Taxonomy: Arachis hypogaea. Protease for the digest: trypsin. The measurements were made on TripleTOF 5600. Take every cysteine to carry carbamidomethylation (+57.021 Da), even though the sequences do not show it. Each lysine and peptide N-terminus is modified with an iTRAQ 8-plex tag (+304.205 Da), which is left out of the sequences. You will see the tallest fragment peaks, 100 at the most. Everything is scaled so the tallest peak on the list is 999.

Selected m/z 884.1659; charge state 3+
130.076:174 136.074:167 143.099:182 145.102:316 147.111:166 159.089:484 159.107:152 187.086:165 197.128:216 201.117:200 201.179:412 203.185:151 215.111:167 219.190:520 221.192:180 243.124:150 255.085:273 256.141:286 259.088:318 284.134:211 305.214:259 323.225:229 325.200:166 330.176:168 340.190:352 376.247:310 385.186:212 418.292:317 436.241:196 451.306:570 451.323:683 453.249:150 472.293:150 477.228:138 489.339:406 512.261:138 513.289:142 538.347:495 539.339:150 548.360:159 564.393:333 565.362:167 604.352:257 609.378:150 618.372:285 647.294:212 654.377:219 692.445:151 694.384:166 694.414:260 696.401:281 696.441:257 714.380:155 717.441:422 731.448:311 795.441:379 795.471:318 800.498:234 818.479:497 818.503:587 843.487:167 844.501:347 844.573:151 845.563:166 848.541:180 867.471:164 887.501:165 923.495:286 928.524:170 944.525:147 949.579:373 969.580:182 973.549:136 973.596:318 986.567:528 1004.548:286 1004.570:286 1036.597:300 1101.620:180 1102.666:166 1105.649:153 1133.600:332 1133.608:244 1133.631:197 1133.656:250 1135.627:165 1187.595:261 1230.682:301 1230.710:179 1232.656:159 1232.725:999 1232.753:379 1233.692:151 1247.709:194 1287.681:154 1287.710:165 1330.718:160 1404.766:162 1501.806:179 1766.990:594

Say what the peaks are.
{"451.323": "y1", "565.362": "y3", "694.414": "y4", "795.441": "y5", "923.495": "y6", "1036.597": "y7", "418.292": "b1", "489.339": "b2", "618.372": "b3", "731.448": "b4", "973.596": "b6", "1230.682": "b8", "1287.710": "b9", "1501.806": "b11", "453.249": "y6-H2O^2", "305.214": "cleaved tag"}

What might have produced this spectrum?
{"LAELLEQEGVDIIQTEGGK": "very strong, 99%"}

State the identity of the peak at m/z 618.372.
That's b3 at m/z 618.372, in other words the first 3 residues (LAE), charge 1+.

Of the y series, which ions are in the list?
y1, y3, y4, y5, y6 and y7.

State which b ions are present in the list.
b1, b2, b3, b4, b6, b8, b9 and b11.

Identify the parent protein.
Uncharacterized protein ycf23 (Ahy_B03g062081, A0A444ZT98), residues 188 to 206.